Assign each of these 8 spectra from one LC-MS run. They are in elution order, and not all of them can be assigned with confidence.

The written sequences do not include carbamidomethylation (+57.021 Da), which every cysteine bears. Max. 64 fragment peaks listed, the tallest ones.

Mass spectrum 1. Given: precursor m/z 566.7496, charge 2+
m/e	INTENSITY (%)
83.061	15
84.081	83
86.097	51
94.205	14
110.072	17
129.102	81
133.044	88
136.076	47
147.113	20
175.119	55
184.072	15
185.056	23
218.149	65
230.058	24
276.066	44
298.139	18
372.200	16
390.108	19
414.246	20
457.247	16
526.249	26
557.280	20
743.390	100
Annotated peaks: {"imm. K-NH3": 84.081, "imm. L/I": 86.097, "y1-H2O": 129.102, "a1": 133.044, "y1": 147.113, "y2": 218.149, "b2": 276.066, "PAE internal": 298.139, "y7++": 372.200, "b3": 390.108, "PAELD internal": 526.249, "y7": 743.390}
Proposed sequence: CDNPAELDAK (confidence 0.90)
Explained intensity: 70%
Backbone bonds with an ion: 4 of 9

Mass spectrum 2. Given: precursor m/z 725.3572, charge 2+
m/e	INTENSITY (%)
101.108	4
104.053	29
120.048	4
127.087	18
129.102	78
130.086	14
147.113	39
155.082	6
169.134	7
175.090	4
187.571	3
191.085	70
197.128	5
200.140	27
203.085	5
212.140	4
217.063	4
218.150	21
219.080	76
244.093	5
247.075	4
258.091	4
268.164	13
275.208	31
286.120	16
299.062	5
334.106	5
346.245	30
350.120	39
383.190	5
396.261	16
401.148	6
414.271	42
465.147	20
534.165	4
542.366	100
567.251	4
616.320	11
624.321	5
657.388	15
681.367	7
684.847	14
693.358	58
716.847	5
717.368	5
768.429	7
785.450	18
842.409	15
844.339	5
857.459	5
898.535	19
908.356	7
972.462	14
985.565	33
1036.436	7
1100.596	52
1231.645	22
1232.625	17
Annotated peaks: {"imm. K": 101.108, "imm. M": 104.053, "a1": 120.048, "y1-H2O": 129.102, "y1-NH3": 130.086, "y1": 147.113, "b2-CH4SO": 155.082, "PV-CO internal": 169.134, "AM-CO internal": 175.090, "a2": 191.085, "PV internal": 197.128, "AK internal": 200.140, "AM internal": 203.085, "b2": 219.080, "QD internal": 244.093, "MD internal": 247.075, "PVA internal": 268.164, "y2": 275.208, "b3-CH4SO": 286.120, "MDS internal": 334.106, "y3": 346.245, "b3": 350.120, "DPVA internal": 383.190, "PVAK internal": 396.261, "b4-CH4SO": 401.148, "b4": 465.147, "b5-H2O": 534.165, "y5": 542.366, "y11++": 616.320, "y6": 657.388, "parent-CH4SO++": 693.358, "parent-NH3++": 716.847, "y7-NH3": 768.429, "y7": 785.450, "y8": 898.535, "b8": 908.356, "y9": 985.565, "y10": 1100.596, "y11": 1231.645}
Proposed sequence: M(ox)AMDSLQDPVAKK (confidence 0.98)
Explained intensity: 82%
Backbone bonds with an ion: 10 of 12

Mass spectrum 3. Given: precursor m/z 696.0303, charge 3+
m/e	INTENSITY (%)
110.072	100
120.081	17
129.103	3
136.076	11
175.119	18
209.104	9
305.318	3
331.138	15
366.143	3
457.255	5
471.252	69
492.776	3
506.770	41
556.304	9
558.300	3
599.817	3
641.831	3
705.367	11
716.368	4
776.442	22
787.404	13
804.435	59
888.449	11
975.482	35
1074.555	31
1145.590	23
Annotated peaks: {"imm. H": 110.072, "imm. F": 120.081, "y1": 175.119, "HA internal": 209.104, "b9++": 471.252, "b10++": 506.770, "b11++": 556.304, "b6": 558.300, "b12++": 599.817, "y12++": 641.831, "b7": 705.367, "y6": 716.368, "a8": 776.442, "y7": 787.404, "b8": 804.435, "y8": 888.449, "y9": 975.482, "y10": 1074.555, "y11": 1145.590}
Proposed sequence: RGVSTGFVHAVSTAQAVQDR (confidence 0.99)
Explained intensity: 92%
Backbone bonds with an ion: 10 of 19

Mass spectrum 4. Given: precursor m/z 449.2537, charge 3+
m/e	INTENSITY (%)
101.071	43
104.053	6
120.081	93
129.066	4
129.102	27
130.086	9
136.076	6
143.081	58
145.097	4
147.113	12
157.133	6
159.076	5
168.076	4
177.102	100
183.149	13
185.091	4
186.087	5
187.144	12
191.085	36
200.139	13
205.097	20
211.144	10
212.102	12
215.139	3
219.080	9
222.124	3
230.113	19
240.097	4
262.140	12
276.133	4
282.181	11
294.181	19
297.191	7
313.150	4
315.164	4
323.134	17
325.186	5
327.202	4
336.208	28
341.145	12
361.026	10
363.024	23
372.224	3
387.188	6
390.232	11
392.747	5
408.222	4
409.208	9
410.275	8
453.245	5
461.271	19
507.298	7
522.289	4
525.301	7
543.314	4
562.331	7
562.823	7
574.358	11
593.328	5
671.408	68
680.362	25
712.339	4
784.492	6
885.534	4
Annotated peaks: {"imm. Q": 101.071, "imm. F": 120.081, "GA internal": 129.066, "y1-H2O": 129.102, "y1-NH3": 130.086, "y1": 147.113, "a2": 177.102, "LP-CO internal": 183.149, "QG internal": 186.087, "TL-CO internal": 187.144, "AK internal": 200.139, "b2": 205.097, "LP internal": 211.144, "GAT-H2O internal": 212.102, "TL internal": 215.139, "GAT internal": 230.113, "y2": 262.140, "FQ internal": 276.133, "PLA internal": 282.181, "AKD internal": 315.164, "y6-H2O++": 327.202, "y6++": 336.208, "y3-H2O": 372.224, "y3": 390.232, "y7++": 392.747, "PLAK internal": 410.275, "y4": 461.271, "y10++": 507.298, "PLAKD internal": 525.301, "y11-H2O++": 562.331, "y11-NH3++": 562.823, "y5": 574.358, "y6": 671.408, "y7": 784.492, "y8": 885.534}
Proposed sequence: GFQGATLPLAKDK (confidence 0.99)
Explained intensity: 67%
Backbone bonds with an ion: 10 of 12
Probably mixed in: SMSAIDFK/2 at m/z 449.72, with b2 219.080, y2 294.181, y3 409.208, y4 522.289, y5 593.328, y6 680.362

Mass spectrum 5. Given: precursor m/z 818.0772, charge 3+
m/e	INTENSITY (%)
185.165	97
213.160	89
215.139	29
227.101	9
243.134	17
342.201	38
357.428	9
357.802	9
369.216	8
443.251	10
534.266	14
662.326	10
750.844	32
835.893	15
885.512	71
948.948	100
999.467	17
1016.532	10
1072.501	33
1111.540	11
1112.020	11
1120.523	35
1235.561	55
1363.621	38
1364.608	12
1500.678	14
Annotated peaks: {"a2": 185.165, "b2": 213.160, "LT internal": 215.139, "PE internal": 227.101, "LE internal": 243.134, "b3": 342.201, "PEGIH internal": 534.266, "PEGIHQ internal": 662.326, "y13++": 750.844, "y15++": 835.893, "y17++": 948.948, "y18++": 999.467, "y10": 1072.501, "y20-NH3++": 1112.020, "y20++": 1120.523, "y11": 1235.561, "y12": 1363.621, "y13": 1500.678}
Proposed sequence: VLELTPEGIHQYGGGYTEYVAR (confidence 0.90)
Explained intensity: 82%
Backbone bonds with an ion: 9 of 21

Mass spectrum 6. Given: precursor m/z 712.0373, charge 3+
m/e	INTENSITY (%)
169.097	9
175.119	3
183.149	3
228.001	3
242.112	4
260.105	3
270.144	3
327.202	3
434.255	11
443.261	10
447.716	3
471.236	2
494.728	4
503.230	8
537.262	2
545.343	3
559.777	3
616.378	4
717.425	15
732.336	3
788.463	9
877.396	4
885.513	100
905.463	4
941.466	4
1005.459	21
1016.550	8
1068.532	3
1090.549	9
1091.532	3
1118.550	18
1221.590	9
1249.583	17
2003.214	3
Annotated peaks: {"PA internal": 169.097, "y1": 175.119, "MQ internal": 260.105, "PAT internal": 270.144, "y9-H2O++": 434.255, "y9++": 443.261, "b10-NH3++": 494.728, "b10++": 503.230, "y5": 545.343, "b11++": 559.777, "y6": 616.378, "y7": 717.425, "y8": 788.463, "b9": 877.396, "y9": 885.513, "b10": 1005.459, "y10": 1016.550, "a11": 1090.549, "b11": 1118.550, "a12": 1221.590, "b12": 1249.583}
Proposed sequence: SSVGARGMMQLMPATASLVAR (confidence 0.90)
Explained intensity: 87%
Backbone bonds with an ion: 9 of 20

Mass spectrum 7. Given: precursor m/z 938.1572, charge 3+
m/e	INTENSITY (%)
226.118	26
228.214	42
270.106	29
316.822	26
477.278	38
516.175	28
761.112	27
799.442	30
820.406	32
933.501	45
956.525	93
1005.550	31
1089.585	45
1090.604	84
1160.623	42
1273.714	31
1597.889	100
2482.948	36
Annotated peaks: {"QP internal": 226.118, "y4": 477.278, "b5-H2O": 516.175, "y15++": 799.442, "y7": 820.406, "y8": 933.501, "y19++": 1005.550, "y10": 1089.585, "y21++": 1090.604, "y11": 1160.623, "y12": 1273.714, "y15": 1597.889}
Proposed sequence: MDGETVGIVANQPQVLAGVLDIDSSRK (confidence 0.90)
Explained intensity: 68%
Backbone bonds with an ion: 9 of 26

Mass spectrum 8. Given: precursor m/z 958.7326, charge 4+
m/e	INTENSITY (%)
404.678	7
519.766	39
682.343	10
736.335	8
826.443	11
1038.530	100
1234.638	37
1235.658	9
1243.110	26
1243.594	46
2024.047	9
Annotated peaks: {"y9++": 519.766, "b7-H2O": 682.343, "PDFTQF internal": 736.335, "y7": 826.443, "y9": 1038.530, "y11": 1234.638, "b24++": 1243.110}
Proposed sequence: TVEDAALLLTSMSGHDPKDSTSLDIPVPDFTQFVGK (confidence 0.60)

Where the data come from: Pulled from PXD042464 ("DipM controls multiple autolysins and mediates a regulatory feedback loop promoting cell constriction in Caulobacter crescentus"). The sample under study is from Caulobacter vibrioides. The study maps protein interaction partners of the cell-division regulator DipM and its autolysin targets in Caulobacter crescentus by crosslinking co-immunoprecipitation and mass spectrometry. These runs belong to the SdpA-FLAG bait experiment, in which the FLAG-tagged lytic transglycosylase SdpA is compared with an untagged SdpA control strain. Sample details: strain: NA1000 derivative; material: cells; extract: anti-FLAG co-immunoprecipitation after formaldehyde crosslinking. Peptides were generated by digestion with trypsin. Fragmentation was carried out by HCD, with Q Exactive Plus as the instrument.